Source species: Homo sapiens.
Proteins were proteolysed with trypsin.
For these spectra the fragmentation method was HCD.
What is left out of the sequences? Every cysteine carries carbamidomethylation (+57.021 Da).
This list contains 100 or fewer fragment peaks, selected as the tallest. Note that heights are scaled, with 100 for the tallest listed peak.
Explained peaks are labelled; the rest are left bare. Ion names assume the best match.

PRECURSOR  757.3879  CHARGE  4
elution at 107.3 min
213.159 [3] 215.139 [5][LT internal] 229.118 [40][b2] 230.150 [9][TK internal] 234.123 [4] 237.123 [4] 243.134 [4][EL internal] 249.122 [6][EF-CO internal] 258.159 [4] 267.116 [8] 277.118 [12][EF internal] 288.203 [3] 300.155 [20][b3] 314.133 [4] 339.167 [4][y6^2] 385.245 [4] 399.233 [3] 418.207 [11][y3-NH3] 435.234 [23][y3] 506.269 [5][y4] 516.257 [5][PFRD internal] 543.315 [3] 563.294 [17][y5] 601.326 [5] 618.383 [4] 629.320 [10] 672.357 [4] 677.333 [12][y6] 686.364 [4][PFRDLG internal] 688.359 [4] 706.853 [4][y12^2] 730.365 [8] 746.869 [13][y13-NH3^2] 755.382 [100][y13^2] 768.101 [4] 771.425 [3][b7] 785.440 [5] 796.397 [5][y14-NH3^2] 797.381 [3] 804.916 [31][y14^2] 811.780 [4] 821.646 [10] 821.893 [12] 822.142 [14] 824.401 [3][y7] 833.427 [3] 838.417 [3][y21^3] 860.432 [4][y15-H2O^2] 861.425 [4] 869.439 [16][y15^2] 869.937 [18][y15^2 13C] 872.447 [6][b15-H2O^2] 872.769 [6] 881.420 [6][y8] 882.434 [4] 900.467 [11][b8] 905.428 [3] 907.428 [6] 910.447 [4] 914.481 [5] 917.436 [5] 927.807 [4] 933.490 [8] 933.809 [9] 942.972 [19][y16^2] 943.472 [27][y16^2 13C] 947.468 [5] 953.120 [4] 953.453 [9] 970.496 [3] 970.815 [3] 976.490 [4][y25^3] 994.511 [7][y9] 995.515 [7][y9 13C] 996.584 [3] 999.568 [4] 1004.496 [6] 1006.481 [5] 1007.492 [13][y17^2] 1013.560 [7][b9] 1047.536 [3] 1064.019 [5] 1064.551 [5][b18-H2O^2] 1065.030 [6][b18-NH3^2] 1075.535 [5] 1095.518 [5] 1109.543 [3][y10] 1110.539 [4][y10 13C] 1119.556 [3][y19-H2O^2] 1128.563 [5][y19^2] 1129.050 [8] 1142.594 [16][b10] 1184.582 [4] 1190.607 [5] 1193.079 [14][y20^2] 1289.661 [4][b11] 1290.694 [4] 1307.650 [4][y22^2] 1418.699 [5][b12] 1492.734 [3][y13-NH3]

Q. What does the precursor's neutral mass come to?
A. That works out to 3025.522 Da: (m/z − 1.00728) × 4.

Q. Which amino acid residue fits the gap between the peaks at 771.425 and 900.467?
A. For a gap of 129.042, the match is glutamate (E), with residue mass 129.043.

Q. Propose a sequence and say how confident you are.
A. VEALTKEELEFEVPFRDLGFNGAPYR
How sure: almost certain, 99%

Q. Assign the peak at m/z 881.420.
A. m/z 881.420 is y8: the last 8 residues (GFNGAPYR), charge 1+.